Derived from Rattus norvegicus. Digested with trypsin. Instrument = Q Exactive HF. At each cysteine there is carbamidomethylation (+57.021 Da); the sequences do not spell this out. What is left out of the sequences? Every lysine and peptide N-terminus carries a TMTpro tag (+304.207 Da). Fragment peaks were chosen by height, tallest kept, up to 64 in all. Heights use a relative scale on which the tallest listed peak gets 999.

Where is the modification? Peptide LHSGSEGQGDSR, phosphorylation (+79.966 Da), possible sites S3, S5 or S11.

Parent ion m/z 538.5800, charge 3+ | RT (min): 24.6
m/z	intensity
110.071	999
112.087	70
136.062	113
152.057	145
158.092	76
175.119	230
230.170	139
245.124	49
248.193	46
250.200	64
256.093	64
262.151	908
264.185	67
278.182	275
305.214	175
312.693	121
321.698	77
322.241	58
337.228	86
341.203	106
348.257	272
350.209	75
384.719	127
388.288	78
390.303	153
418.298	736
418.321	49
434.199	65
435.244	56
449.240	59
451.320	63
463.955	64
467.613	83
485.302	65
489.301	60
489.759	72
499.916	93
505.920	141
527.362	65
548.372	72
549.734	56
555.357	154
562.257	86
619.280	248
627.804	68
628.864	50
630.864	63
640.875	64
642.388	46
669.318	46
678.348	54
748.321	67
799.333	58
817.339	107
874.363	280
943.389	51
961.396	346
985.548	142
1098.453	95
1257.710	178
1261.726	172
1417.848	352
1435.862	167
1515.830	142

The assignment to S5 agrees with b3 2+ at 321.698, b4 2+ at 350.209 and b3 at 642.388, while the assignment to S3 does not. The site that agrees with y2 at 262.151, y5 at 562.257 and y6 at 619.280 is S5 and not S11. The residue carrying it is S5: LHSGS(ph)EGQGDSR.

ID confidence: confident, 99%
Peak annotations: 175.119 (y1 +R), 262.151 (y2 +S), 434.199 (y4 +GD), 562.257 (y5 +Q), 619.280 (y6 +G), 748.321 (y7 +E), 418.298 (b1 +L), 555.357 (b2 +H), 278.182 (b2 2+), 642.388 (b3 +S), 321.698 (b3 2+), 350.209 (b4 2+ +G), 158.092 (y1-NH3), 245.124 (y2-NH3), 817.339 (y8-H3PO4), 874.363 (y9-H3PO4), 961.396 (y10-H3PO4), 1098.453 (y11-H3PO4), 549.734 (y11-H3PO4 2+), 312.693 (b3-H2O 2+), 341.203 (b4-H2O 2+), 384.719 (b5-H3PO4 2+), 449.240 (b6-H3PO4 2+), 627.804 (b10-H3PO4 2+), 390.303 (a1), 527.362 (a2), 505.920 (precursor-H3PO4 3+), 110.071 (Imm-H), 112.087 (Imm-R-NH3), 305.214 (whole tag)